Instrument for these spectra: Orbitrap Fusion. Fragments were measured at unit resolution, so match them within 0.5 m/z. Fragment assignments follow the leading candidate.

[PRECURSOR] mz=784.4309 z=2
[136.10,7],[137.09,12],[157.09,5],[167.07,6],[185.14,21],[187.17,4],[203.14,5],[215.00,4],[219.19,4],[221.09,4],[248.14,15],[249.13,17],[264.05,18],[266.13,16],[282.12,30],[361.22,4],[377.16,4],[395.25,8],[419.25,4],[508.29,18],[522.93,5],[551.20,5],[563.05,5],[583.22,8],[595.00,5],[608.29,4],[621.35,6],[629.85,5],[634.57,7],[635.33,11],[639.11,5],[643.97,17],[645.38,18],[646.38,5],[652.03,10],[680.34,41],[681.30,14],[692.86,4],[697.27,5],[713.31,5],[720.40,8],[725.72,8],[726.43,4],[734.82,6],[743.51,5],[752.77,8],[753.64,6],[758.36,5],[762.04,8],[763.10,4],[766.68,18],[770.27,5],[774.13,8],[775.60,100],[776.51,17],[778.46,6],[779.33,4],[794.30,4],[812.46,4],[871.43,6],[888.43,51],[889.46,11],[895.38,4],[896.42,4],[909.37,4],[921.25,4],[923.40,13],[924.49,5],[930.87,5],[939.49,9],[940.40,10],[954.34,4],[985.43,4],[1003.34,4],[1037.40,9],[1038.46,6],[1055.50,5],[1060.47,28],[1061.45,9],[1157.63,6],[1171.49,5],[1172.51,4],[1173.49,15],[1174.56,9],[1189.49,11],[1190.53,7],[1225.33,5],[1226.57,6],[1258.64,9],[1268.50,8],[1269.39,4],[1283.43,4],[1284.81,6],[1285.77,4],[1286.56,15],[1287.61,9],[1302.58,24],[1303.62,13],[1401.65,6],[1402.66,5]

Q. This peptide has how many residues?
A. Length: 13 residues.

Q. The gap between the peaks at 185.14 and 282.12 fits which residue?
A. Spacing 96.98 -> proline (P), residue mass 97.05.

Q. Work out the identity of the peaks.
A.
ion	m/z
y1	185.14
y2	282.12
y3	395.25
y5	645.38
y7	888.43
y9	1060.47
y10	1189.49
y11	1302.58
y11++	652.03
y12++	734.82
b2	266.13
b4	508.29
b6	680.34
b7	794.30
b8	923.40
b9	1037.40
b10	1173.49
b11	1286.56
b11++	643.97
y1-H2O	167.07
y2-H2O	264.05
y3-H2O	377.16
y7-NH3	871.43
y8-H2O	985.43
y10-H2O	1171.49
b2-H2O	248.14
b2-NH3	249.13
b3-H2O	361.22
a8	895.38
a11	1258.64
parent-H2O++	775.60
y5 isotope	646.38
b6 isotope	681.30
y7 isotope	889.46
b8 isotope	924.49
b9 isotope	1038.46
y9 isotope	1061.45
b10 isotope	1174.56
y10 isotope	1190.53
b11 isotope	1287.61
y11 isotope	1303.62

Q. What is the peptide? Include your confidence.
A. VR[Label:13C(6)15N(4)]IEGDNENK[Label:13C(6)15N(2)]LPR[Label:13C(6)15N(4)]
Match probability: 99%

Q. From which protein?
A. RNA-binding protein FXR1 (FXR1, P51114), residues 316 to 328.

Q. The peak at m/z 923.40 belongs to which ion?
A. That peak, m/z 923.40, is b8: the first 8 residues (VRIEGDNE), charge 1+.